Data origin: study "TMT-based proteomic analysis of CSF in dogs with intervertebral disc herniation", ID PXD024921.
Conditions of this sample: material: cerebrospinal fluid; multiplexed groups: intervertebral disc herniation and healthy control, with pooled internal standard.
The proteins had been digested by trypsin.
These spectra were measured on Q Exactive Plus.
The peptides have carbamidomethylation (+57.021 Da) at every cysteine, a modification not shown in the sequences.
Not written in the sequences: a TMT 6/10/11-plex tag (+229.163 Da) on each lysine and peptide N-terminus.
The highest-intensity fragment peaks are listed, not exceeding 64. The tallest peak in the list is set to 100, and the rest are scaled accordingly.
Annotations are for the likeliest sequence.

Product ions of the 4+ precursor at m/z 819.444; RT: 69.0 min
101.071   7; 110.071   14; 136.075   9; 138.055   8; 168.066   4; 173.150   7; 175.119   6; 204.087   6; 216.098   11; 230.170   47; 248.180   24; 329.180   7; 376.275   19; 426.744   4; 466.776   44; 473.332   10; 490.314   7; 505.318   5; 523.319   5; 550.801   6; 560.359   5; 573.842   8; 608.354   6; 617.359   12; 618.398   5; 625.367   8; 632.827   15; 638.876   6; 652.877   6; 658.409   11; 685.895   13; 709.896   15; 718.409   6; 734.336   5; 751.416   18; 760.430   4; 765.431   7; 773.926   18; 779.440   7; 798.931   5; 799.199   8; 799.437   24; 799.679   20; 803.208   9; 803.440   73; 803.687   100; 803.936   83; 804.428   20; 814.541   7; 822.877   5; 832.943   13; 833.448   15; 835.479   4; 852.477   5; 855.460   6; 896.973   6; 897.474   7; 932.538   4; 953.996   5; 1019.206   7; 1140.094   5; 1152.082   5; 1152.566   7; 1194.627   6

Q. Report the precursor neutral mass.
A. That works out to 3273.747 Da: (m/z − 1.00728) × 4.

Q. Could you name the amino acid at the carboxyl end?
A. Lysine, K.

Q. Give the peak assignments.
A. y1 = 376.275, y2 = 490.314, y4 = 658.409, b4 = 932.538, b4++ = 466.776, b5++ = 523.319, b6++ = 573.842, b7++ = 617.359, b8++ = 652.877, b9++ = 709.896, b10++ = 773.926, b11++ = 855.460, b7-H2O++ = 608.354, precursor-CH4SO++++ = 803.440, Imm-Q = 101.071, Imm-Y = 136.075, intact tag = 230.170, precursor-CH4SO++++ isotope = 803.687, precursor-CH4SO++++ 2nd isotope = 803.936

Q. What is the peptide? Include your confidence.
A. EKTDLTSANQYMSTVTIQM[Oxidation]PANK [90%]

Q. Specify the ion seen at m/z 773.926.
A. The peak at m/z 773.926 comes from b10++, that is, the first 10 residues (EKTDLTSANQ), charge 2+.

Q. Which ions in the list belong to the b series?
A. b4, b5, b6, b7, b8, b9, b10 and b11.